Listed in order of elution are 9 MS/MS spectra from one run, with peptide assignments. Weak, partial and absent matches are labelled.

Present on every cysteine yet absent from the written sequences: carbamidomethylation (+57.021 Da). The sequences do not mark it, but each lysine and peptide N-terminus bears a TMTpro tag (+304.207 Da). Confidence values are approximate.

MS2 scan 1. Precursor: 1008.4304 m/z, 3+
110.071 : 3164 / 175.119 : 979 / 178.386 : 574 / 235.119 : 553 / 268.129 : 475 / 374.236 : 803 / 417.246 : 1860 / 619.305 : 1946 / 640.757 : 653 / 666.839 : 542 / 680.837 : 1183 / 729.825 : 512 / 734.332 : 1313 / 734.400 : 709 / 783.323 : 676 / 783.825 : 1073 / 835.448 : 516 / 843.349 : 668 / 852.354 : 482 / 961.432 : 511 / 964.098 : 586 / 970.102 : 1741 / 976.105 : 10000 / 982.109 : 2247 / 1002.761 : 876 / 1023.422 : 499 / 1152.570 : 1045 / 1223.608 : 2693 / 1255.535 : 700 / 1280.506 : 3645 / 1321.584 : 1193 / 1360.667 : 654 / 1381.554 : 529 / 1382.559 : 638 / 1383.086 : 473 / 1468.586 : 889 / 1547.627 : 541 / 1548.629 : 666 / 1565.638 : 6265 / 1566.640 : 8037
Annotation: 175.12 y(1) | 417.25 y(3) | 619.31 y(5) | 734.33 y(6) | 1023.42 y(9) | 1280.51 y(11) | 640.76 y(11) 2+ | 1381.55 y(12) | 1468.59 y(13) | 1565.64 y(14) | 783.32 y(14) 2+ | 1321.58 b(10) | 729.83 b(11) 2+ | 1547.63 y(14)-H2O | 734.40 b(5)-H3PO4 | 835.45 b(6)-H3PO4 | 1152.57 b(9)-H3PO4 | 1223.61 b(10)-H3PO4 | 1360.67 b(11)-H3PO4 | 680.84 b(11)-H3PO4 2+ | 1002.76 parent-NH3 3+ | 235.12 internal-HP | 110.07 imm(H) | 783.83 y(14) 2+ M+1 | 1382.56 y(12) M+1 | 1548.63 y(14)-H2O M+1 | 1566.64 y(14) M+1
Interpretation: S[Phospho]SSSVTTSEAHPSTPCSSDDSDLER
Probability: 70%
Alternative assignments: SSS[Phospho]SVTTSEAHPSTPCSSDDSDLER 10%; SS[Phospho]SSVTTSEAHPSTPCSSDDSDLER 10%; SSSS[Phospho]VTTSEAHPSTPCSSDDSDLER 5%
Protein: Vasodilator-stimulated phosphoprotein (Vasp, P70460) | Neutral mass: 3022.269 Da

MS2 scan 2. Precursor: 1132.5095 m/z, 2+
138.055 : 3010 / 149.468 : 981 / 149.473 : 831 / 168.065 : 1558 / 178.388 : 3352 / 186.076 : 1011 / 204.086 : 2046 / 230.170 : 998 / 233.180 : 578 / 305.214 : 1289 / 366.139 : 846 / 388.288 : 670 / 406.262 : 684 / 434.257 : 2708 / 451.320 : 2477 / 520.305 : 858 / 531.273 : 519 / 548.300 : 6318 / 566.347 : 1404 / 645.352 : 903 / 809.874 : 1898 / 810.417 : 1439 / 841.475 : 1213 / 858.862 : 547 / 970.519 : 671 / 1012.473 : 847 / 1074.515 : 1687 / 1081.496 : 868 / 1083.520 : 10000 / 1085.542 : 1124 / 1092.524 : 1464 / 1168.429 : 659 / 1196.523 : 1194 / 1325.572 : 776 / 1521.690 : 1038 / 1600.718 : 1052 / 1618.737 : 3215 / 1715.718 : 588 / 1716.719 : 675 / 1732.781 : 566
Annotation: 451.32 y(1) | 566.35 y(2) | 810.42 y(4) | 1012.47 y(6) | 1716.72 y(12) | 858.86 y(12) 2+ | 434.26 b(1) | 548.30 b(2) | 645.35 b(3) | 841.48 b(5) | 970.52 b(6) | 1085.54 b(7) | 1081.50 y(7)-H3PO4 | 1196.52 y(8)-H3PO4 | 1325.57 y(9)-H3PO4 | 1521.69 y(11)-H3PO4 | 1618.74 y(12)-H3PO4 | 809.87 y(12)-H3PO4 2+ | 1732.78 y(13)-H3PO4 | 531.27 b(2)-NH3 | 1715.72 b(13)-H3PO4 | 406.26 a(1) | 520.31 a(2) | 1083.52 parent-H3PO4 2+ | 305.21 whole tag
Interpretation: ENPPVEDS[Phospho]SDEDDK
Probability: 90%
Alternative assignments: ENPPVEDSS[Phospho]DEDDK 5%
Elemental formula: C78[13C]14H145N18[15N]4O41P | Monoisotopic mass: 2263.0026 Da | Precursor mass error: +0.8 ppm | Protein: Dolichyl-diphosphooligosaccharide--protein glycosyltransferase subunit STT3B (Stt3b, Q3TDQ1) | Neutral mass: 2263.004 Da

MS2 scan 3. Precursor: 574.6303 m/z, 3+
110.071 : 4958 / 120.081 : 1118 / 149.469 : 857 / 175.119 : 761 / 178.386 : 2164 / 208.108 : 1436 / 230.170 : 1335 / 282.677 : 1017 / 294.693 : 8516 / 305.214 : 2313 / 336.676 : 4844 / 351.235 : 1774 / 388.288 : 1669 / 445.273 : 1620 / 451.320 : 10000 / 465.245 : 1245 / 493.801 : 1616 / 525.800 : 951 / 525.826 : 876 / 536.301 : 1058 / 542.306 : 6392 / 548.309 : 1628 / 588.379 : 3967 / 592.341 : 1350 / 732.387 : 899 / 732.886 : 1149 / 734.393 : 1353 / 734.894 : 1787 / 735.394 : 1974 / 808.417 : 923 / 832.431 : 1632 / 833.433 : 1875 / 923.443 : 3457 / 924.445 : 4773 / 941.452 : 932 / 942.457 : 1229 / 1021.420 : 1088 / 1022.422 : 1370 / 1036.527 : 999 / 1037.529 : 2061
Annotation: 451.32 y(1) | 588.38 y(2) | 294.69 y(2) 2+ | 351.24 y(3) 2+ | 1021.42 b(6) | 445.27 b(2)-H3PO4 | 592.34 b(3)-H3PO4 | 808.42 b(5)-H3PO4 | 923.44 b(6)-H3PO4 | 1036.53 b(7)-H3PO4 | 110.07 imm(H) | 120.08 imm(F) | 305.21 whole tag | 1022.42 b(6) M+1
Interpretation: GT[Phospho]FTDDLHK
Probability: 95%
Elemental formula: C61[13C]14H119N14[15N]4O25P | Monoisotopic mass: 1720.8682 Da | Precursor mass error: +0.5 ppm | Neutral mass: 1720.869 Da

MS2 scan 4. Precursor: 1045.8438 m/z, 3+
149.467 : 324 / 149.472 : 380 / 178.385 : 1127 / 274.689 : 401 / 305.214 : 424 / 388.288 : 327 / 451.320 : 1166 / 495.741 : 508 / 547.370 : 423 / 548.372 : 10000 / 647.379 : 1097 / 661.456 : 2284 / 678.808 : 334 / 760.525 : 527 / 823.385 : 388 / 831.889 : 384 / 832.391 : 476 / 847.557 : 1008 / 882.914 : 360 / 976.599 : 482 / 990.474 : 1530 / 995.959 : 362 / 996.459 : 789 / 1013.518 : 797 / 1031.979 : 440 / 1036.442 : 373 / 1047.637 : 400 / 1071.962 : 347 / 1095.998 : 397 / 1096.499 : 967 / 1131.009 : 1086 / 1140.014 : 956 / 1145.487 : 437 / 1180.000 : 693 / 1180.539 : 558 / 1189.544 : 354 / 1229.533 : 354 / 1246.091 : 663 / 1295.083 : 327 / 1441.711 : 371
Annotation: 451.32 y(1) | 548.37 y(2) | 274.69 y(2) 2+ | 661.46 y(3) | 760.53 y(4) | 847.56 y(5) | 976.60 y(6) | 1047.64 y(7) | 647.38 b(3) | 990.47 b(6)-H3PO4 | 495.74 b(6)-H3PO4 2+ | 995.96 b(16)-H3PO4 2+ | 1036.44 b(16)-NH3 2+ | 1071.96 b(17)-NH3 2+ | 1096.00 b(18)-H3PO4 2+ | 1229.53 b(20)-NH3 2+ | 305.21 whole tag | 996.46 b(16)-H3PO4 2+ M+1 | 1096.50 b(18)-H3PO4 2+ M+1
Interpretation: RADNCS[Phospho]PVAEEETTGSAESVLPK
Probability: 45%
Alternative assignments: RADNCSPVAEEETTGS[Phospho]AESVLPK 25%; RADNCSPVAEEETT[Phospho]GSAESVLPK 10%; RADNCSPVAEEET[Phospho]TGSAESVLPK 10%
Protein: Protein TANC1 (Tanc1, Q0VGY8) | Neutral mass: 3134.510 Da

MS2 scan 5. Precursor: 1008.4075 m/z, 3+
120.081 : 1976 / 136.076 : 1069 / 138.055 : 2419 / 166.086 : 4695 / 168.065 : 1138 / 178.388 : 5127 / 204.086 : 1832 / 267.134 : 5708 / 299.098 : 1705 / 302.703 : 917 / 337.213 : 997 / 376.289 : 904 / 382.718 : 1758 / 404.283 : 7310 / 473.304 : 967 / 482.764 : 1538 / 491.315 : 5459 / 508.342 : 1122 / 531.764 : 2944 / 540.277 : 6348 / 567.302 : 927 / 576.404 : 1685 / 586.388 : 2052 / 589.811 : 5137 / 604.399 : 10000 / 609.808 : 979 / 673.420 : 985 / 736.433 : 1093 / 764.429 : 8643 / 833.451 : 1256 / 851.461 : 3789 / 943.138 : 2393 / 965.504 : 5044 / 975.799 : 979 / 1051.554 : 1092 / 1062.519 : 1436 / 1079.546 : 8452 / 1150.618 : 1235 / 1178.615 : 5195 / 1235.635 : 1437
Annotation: 166.09 y(1) | 267.13 y(2) | 404.28 b(1) | 491.32 b(2) | 604.40 b(3) | 764.43 b(4) | 851.46 b(5) | 965.50 b(6) | 1079.55 b(7) | 1178.62 b(8) | 1235.64 b(9) | 473.30 b(2)-H2O | 586.39 b(3)-H2O | 833.45 b(5)-H2O | 1062.52 b(7)-NH3 | 376.29 a(1) | 576.40 a(3) | 736.43 a(4) | 1051.55 a(7) | 1150.62 a(8) | 120.08 imm(F) | 136.08 imm(Y)
Interpretation: VSLCSNNVGSEDGYNENDS[Phospho]DSETF
Probability: 35%
Alternative assignments: VSLCSNNVGSEDGYNENDSDS[Phospho]ETF 30%; VSLCSNNVGS[Phospho]EDGYNENDSDSETF 20%
Protein: Ankyrin repeat domain 44 (Ankrd44, J3QNJ4) | Neutral mass: 3022.201 Da

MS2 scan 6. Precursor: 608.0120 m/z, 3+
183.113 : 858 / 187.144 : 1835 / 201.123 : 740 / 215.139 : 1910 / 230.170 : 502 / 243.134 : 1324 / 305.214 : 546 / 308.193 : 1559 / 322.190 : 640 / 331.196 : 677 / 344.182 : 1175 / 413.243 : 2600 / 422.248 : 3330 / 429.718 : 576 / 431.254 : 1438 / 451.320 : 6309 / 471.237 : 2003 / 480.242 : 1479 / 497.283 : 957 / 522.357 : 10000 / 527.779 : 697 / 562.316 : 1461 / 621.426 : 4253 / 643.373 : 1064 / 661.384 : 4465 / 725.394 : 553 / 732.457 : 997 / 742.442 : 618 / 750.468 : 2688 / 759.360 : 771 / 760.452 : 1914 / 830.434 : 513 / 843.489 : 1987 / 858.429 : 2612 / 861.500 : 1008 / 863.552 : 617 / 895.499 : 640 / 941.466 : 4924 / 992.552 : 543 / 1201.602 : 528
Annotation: 451.32 y(1) | 522.36 y(2) | 621.43 y(3) | 750.47 y(4) | 863.55 y(5) | 759.36 b(4) | 858.43 b(5) | 1201.60 b(8) | 732.46 y(4)-H2O | 562.32 b(3)-H3PO4 | 661.38 b(4)-H3PO4 | 760.45 b(5)-H3PO4 | 861.50 b(6)-H3PO4 | 941.47 b(6)-H2O | 830.43 a(5) | 183.11 internal-VT-H2O | 187.14 internal-TL-CO | 201.12 internal-VT | 215.14 internal-TL | 243.13 internal-LE | 344.18 internal-TLE | 413.24 internal-LEVA | 305.21 whole tag
Interpretation: TS[Phospho]SVVTLEVAK
Probability: 45%
Alternative assignments: TSS[Phospho]VVTLEVAK 45%; T[Phospho]SSVVTLEVAK 10%
Protein: Afadin (Afdn, Q9QZQ1) | Neutral mass: 1821.014 Da

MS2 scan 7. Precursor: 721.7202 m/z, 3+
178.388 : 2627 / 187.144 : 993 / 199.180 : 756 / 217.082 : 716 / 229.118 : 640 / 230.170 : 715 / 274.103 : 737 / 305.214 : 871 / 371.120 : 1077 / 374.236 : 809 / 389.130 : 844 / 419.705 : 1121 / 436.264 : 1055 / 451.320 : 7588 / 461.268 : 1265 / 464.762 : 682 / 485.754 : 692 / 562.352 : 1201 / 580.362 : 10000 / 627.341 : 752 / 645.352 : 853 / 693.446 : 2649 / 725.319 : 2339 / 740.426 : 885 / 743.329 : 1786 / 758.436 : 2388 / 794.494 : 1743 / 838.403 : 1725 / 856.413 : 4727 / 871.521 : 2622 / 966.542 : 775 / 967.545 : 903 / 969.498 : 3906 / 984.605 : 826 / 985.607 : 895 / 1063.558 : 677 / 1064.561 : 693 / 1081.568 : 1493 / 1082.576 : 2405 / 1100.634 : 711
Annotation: 451.32 y(1) | 580.36 y(2) | 693.45 y(3) | 794.49 y(4) | 966.54 y(6) | 1081.57 y(7) | 743.33 b(4) | 856.41 b(5) | 969.50 b(6) | 1082.58 b(7) | 562.35 y(2)-H2O | 1063.56 y(7)-H2O | 461.27 b(2)-H3PO4 | 645.35 b(4)-H3PO4 | 725.32 b(4)-H2O | 758.44 b(5)-H3PO4 | 838.40 b(5)-H2O | 871.52 b(6)-H3PO4 | 984.61 b(7)-H3PO4 | 1064.56 b(7)-H2O | 217.08 internal-DT | 229.12 internal-ID | 274.10 internal-GDT | 389.13 internal-DGDT | 305.21 whole tag | 967.55 y(6) M+1 | 985.61 b(7)-H3PO4 M+1
Interpretation: SS[Phospho]PSLLIDGDTLEK
Probability: 65%
Alternative assignments: S[Phospho]SPSLLIDGDTLEK 30%
Protein: FYVE, RhoGEF and PH domain-containing protein 5 (Fgd5, Q80UZ0) | Neutral mass: 2162.139 Da

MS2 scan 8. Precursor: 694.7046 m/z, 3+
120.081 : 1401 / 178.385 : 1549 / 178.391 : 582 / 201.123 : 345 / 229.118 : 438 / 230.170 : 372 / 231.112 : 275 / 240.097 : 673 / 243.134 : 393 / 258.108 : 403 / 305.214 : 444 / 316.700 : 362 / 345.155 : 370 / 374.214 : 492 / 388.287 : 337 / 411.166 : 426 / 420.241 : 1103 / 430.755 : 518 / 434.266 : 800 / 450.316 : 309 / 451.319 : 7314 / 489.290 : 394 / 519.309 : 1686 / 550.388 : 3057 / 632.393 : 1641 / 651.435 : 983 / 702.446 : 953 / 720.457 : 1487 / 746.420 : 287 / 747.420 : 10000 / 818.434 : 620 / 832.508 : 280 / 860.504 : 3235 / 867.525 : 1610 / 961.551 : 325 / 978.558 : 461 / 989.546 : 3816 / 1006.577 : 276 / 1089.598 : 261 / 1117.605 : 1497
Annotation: 451.32 y(1) | 550.39 y(2) | 651.44 y(3) | 818.43 y(4) | 420.24 b(1) | 519.31 b(2) | 632.39 b(3) | 747.42 b(4) | 860.50 b(5) | 989.55 b(6) | 1117.61 b(7) | 720.46 y(4)-H3PO4 | 867.53 y(5)-H3PO4 | 434.27 y(5)-H3PO4 2+ | 832.51 a(5) | 961.55 a(6) | 1089.60 a(7) | 201.12 internal-TV | 229.12 internal-LD | 240.10 internal-EQ-H2O | 243.13 internal-IE | 258.11 internal-EQ | 120.08 imm(F) | 305.21 whole tag
Interpretation: DVLDIEQFS[Phospho]TVK
Probability: 98%
Elemental formula: C78[13C]14H151N16[15N]4O31P | Monoisotopic mass: 2081.0943 Da | Precursor mass error: -1.1 ppm | Neutral mass: 2081.092 Da

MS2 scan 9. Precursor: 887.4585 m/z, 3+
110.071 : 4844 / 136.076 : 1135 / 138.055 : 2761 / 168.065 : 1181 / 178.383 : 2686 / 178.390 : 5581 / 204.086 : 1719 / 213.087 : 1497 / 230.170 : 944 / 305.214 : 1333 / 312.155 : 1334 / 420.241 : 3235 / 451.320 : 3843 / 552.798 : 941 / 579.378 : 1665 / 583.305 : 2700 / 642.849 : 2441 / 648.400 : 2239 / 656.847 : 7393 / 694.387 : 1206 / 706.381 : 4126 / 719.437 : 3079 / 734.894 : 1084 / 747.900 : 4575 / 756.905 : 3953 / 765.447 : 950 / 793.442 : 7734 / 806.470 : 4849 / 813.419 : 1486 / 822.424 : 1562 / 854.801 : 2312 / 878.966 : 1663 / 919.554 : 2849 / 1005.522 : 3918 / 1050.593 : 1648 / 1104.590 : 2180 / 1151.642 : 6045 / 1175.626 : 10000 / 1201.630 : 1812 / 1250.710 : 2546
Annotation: 451.32 y(1) | 579.38 y(2) | 420.24 b(1) | 583.31 b(2) | 793.44 b(4) | 1005.52 b(6) | 1104.59 b(7) | 1175.63 b(8) | 656.85 b(9) 2+ | 706.38 b(10) 2+ | 756.91 b(11) 2+ | 822.42 b(12) 2+ | 878.97 b(13) 2+ | 648.40 y(3)-H3PO4 | 719.44 y(4)-H3PO4 | 806.47 y(5)-H3PO4 | 919.55 y(6)-H3PO4 | 1050.59 y(7)-H3PO4 | 1151.64 y(8)-H3PO4 | 1250.71 y(9)-H3PO4 | 694.39 y(10)-H3PO4 2+ | 747.90 b(11)-H2O 2+ | 813.42 b(12)-H2O 2+ | 765.45 a(4) | 854.80 parent-H3PO4 3+ | 213.09 internal-PD | 312.16 internal-PDV | 110.07 imm(H) | 136.08 imm(Y) | 305.21 whole tag
Interpretation: DYPLPDVAHVTMLSAS[Phospho]QK
Probability: 98%
Elemental formula: C103[13C]14H189N24[15N]4O37PS | Monoisotopic mass: 2659.3578 Da | Precursor mass error: -1.5 ppm | Protein: Cytochrome c oxidase subunit 4 isoform 1, mitochondrial (Cox4i1, P19783) | Neutral mass: 2659.354 Da

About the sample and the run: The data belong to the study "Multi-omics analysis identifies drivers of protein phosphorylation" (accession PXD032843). The sample originates from Mus musculus. The sample: strain: Collaborative Cross strains (mixed in multiplex); material: kidney; treatment: fasted 6 hours; extract: Fe-NTA phosphopeptide enrichment; multiplexed samples: male and female mice of 58 Collaborative Cross strains plus pooled reference. Protease for the digest: trypsin. The technique used to fragment the peptides was HCD.